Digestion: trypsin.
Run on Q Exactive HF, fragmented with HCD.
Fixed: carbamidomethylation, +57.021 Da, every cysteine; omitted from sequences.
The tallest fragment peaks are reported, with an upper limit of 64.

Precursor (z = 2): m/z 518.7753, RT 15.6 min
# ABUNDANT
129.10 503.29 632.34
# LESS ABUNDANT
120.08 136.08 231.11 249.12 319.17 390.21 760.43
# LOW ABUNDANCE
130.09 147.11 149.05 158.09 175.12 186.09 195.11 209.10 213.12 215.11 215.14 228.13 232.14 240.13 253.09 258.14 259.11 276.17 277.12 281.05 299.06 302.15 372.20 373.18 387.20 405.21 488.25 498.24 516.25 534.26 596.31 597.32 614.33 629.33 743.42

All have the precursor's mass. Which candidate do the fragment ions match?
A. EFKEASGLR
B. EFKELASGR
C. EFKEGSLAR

Answer: B
Matched b and y ion counts: 7 for A, 10 for B and 7 for C.

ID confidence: secure, 99%
Annotation: F immonium at 120.08; y1-NH3 at 158.09; y1 at 175.12; y2-NH3 at 215.11; y2 at 232.14; internal-KE-H2O at 240.13; a2 at 249.12; internal-KE at 258.14; b2-H2O at 259.11; internal-FK at 276.17; b2 at 277.12; y3-NH3 at 302.15; y3 at 319.17; y4-H2O at 372.20; y4-NH3 at 373.18; b3-H2O at 387.20; y4 at 390.21; b3 at 405.21; y5 at 503.29; b4-H2O at 516.25; b4 at 534.26; y6-H2O at 614.33; b5-H2O at 629.33; y6 at 632.34; y7 at 760.43